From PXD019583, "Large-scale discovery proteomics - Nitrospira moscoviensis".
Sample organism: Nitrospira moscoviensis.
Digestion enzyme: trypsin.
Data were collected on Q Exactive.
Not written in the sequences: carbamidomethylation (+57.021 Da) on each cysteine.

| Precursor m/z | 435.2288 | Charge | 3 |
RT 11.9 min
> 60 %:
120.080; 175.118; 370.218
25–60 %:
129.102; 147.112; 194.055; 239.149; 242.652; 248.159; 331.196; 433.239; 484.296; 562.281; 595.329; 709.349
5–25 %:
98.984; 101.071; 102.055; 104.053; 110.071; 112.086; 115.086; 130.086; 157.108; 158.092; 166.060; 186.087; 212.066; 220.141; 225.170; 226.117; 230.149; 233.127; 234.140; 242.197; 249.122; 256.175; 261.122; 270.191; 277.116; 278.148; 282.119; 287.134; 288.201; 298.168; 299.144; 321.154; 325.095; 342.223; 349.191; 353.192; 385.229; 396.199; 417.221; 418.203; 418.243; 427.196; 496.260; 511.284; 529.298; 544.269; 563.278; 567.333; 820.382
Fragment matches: 370.218 = b3 | 120.080 = b2-NH3^2 | 433.239 = y4 | 129.102 = y1-H2O | 709.349 = y6 | 562.281 = y5 | 147.112 = y1 | 248.159 = y2 | 239.149 = b2-NH3 | 595.329 = b5 | 256.175 = b2 | 130.086 = y1-NH3 | 102.055 = immonium E | 544.269 = y5-H2O | 277.116 = FE internal | 226.117 = PQ internal | 234.140 = b4^2 | 342.223 = a3 | 186.087 = GQ internal | 249.122 = FE-CO internal | 101.071 = immonium Q | 567.333 = a5 | 112.086 = immonium R-NH3 | 230.149 = y2-H2O | 820.382 = y7-NH3 | 298.168 = b5^2 | 158.092 = GQ-CO internal | 496.260 = RNPQ internal | 287.134 = GQT internal | 353.192 = b3-NH3
Hits:
* VRNPQFEGQTK	99%
Molecular formula: C56H90N18O18
Calculated mass: 1302.6680 Da
Matched intensity: 54%
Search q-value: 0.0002
Protein's organism: Nitrospira moscoviensis
Order taken from the database: V1-R2, G8-Q9